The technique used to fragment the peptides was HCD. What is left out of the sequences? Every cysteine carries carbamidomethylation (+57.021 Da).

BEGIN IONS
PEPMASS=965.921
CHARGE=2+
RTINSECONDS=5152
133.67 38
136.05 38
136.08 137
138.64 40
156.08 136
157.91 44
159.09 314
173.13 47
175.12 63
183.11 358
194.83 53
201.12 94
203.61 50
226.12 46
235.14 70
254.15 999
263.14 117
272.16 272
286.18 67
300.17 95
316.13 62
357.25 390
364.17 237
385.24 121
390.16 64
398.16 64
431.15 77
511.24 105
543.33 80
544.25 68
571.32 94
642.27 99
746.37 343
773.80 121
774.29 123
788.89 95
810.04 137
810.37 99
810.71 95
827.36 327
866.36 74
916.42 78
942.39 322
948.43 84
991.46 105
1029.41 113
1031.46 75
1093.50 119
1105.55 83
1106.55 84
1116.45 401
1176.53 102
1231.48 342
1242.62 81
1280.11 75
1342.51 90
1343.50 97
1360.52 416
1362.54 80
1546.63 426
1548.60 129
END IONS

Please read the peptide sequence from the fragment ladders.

For the precursor at m/z 965.921 in charge state 2+, the neutral mass is 1929.827 Da.

From the C-terminus, the y series, with water plus one proton (19.018) as its origin:
y1 156.08: +137.06 = H
y3 364.17: +208.09 = a gap consistent with A + H
y4 511.24: +147.07 = F
y5 642.27: +131.03 = M
y7 827.36: +185.09 = a gap consistent with A + N, or G + Q
y8 942.39: +115.03 = perhaps D
y9 1029.41: +87.02 = S
y10 1116.45: +87.04 = S
y11 1231.48: +115.03 = D
y12 1360.52: +129.04 = E
Final y -> MH+: 570.31 = an unresolved gap

b ladder as read from the N-terminus, with a proton (1.007) as the base:
b2 201.12: +200.11 = a gap consistent with L/I + S, or T + V
b3 272.16: +71.04 = A
b4 385.24: +113.08 = L/I
b5 571.32: +186.08 = W

These singly charged ions give only part of the sequence: [gap 200.11]ALWEDSS[gap 115.03][gap 185.09]MF[gap 208.09]H. L = Leu or Ile.

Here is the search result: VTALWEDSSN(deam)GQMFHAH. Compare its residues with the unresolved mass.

200.11 = VT (calculated 200.116)
115.03 = N(deam) (calculated 115.027)
185.09 = GQ (calculated 185.080)
208.09 = HA (calculated 208.096)
The whole peptide comes to 1929.832 Da, against 1929.827 measured.

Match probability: 99%
Peak identities:
156.08	y1
159.09	immonium W
173.13	a2
183.11	b2-H2O
201.12	b2
254.15	b3-H2O
272.16	b3
286.18	int(TAL)
300.17	int(LW)
316.13	int(WE)
357.25	a4
364.17	y3
385.24	b4
431.15	int(WED)
511.24	y4
571.32	b5
642.27	y5
773.80	y13^2
827.36	y7
942.39	y8
1029.41	y9
1116.45	y10
1231.48	y11
1342.51	y12-H2O
1343.50	y12-NH3
1360.52	y12